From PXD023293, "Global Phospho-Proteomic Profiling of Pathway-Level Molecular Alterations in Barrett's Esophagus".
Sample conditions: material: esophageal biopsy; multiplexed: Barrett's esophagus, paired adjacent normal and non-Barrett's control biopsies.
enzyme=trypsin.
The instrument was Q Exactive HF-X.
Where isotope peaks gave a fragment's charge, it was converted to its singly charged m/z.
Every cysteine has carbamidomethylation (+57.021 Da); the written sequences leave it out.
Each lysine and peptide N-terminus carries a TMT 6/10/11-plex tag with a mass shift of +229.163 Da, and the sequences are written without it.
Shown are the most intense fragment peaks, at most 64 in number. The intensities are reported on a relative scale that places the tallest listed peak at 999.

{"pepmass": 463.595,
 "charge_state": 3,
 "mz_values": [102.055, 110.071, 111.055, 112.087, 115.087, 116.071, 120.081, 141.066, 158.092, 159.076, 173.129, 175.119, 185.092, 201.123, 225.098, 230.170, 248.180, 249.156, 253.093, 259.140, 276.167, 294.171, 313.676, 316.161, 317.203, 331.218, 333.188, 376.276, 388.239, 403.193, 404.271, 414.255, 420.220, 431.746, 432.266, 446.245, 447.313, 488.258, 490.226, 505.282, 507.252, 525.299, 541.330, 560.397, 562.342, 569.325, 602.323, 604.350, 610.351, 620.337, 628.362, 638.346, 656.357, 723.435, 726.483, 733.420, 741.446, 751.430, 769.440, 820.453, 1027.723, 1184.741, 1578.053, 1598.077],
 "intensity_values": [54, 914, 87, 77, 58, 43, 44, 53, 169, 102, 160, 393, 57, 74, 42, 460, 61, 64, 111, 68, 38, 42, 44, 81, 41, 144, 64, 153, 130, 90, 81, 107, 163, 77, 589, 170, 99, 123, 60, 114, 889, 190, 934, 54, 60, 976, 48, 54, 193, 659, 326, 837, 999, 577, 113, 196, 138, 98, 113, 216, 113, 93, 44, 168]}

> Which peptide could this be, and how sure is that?
1. TTHSLLSSGTR: confident

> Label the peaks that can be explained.
175.119: y1+, 276.167: y2+, 333.188: y3+, 420.220: y4+, 507.252: y5+, 620.337: y6+, 733.420: y7+, 820.453: y8+, 331.218: b1+, 432.266: b2+, 569.325: b3+, 656.357: b4+, 769.440: b5+, 158.092: y1-NH3+, 259.140: y2-NH3+, 316.161: y3-NH3+, 403.193: y4-NH3+, 490.226: y5-NH3+, 602.323: y6-H2O+, 414.255: b2-H2O+, 638.346: b4-H2O+, 751.430: b5-H2O+, 404.271: a2+, 541.330: a3+, 628.362: a4+, 741.446: a5+, 141.066: internal GT-H2O, 159.076: internal GT, 173.129: internal SL-CO, 201.123: internal SL, 225.098: internal HS, 110.071: Imm-H, 112.087: Imm-R-NH3, 230.170: intact tag

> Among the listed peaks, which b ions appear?
b1, b2, b3, b4 and b5.

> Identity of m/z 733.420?
m/z 733.420 is identified as y7+, representing the last 7 residues (LLSSGTR), charge 1+.

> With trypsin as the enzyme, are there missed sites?
Count: 0.